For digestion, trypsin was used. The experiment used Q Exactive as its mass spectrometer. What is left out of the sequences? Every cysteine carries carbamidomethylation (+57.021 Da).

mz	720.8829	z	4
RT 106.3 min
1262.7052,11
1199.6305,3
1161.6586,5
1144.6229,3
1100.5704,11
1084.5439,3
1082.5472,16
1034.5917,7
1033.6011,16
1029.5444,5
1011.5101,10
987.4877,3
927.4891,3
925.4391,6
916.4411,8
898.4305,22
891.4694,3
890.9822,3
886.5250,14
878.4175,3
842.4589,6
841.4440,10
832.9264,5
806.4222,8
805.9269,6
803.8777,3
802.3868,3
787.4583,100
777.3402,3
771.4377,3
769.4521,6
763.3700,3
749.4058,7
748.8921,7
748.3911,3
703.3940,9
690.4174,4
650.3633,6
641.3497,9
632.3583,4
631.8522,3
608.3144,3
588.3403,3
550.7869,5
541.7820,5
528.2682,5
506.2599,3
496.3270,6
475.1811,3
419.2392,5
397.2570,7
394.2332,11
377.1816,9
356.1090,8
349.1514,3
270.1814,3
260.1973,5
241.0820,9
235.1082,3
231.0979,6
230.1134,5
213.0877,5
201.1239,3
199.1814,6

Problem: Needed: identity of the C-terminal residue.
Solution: K (lysine).

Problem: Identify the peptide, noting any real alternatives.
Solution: EEDFGKPIIAVANSFTQFVPGHVHLK (99%)

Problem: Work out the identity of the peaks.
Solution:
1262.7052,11 y11
1199.6305,3 b11
1161.6586,5 y10
1144.6229,3 y10-NH3
1100.5704,11 b10
1084.5439,3 ?
1082.5472,16 b10-H2O
1034.5917,7 ?
1033.6011,16 y9
1029.5444,5 b9
1011.5101,10 b9-H2O
987.4877,3 ?
927.4891,3 ?
925.4391,6 ?
916.4411,8 b8
898.4305,22 b8-H2O
891.4694,3 ?
890.9822,3 y16^2
886.5250,14 y8
878.4175,3 ?
842.4589,6 ?
841.4440,10 y15^2
832.9264,5 y15-NH3^2
806.4222,8 y14^2+i
805.9269,6 y14^2
803.8777,3 ?
802.3868,3 ?
787.4583,100 y7
777.3402,3 ?
771.4377,3 ?
769.4521,6 ?
763.3700,3 ?
749.4058,7 ?
748.8921,7 ?
748.3911,3 ?
703.3940,9 ?
690.4174,4 y6
650.3633,6 ?
641.3497,9 int(PGHVHL)
632.3583,4 ?
631.8522,3 y11^2
608.3144,3 ?
588.3403,3 ?
550.7869,5 b10^2
541.7820,5 b10-H2O^2
528.2682,5 int(PGHVH)
506.2599,3 b9-H2O^2
496.3270,6 y4
475.1811,3 ?
419.2392,5 ?
397.2570,7 y3
394.2332,11 y7^2
377.1816,9 int(FTQ)
356.1090,8 b3-H2O
349.1514,3 int(NSF)
270.1814,3 ?
260.1973,5 y2
241.0820,9 b2-H2O
235.1082,3 int(SF)
231.0979,6 a2
230.1134,5 int(TQ)
213.0877,5 ?
201.1239,3 ?
199.1814,6 ?

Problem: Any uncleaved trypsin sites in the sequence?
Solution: The peptide contains none.

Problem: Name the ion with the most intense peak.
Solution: m/z 787.4583 is labelled y7, which refers to the last 7 residues (PGHVHLK), charge 1+.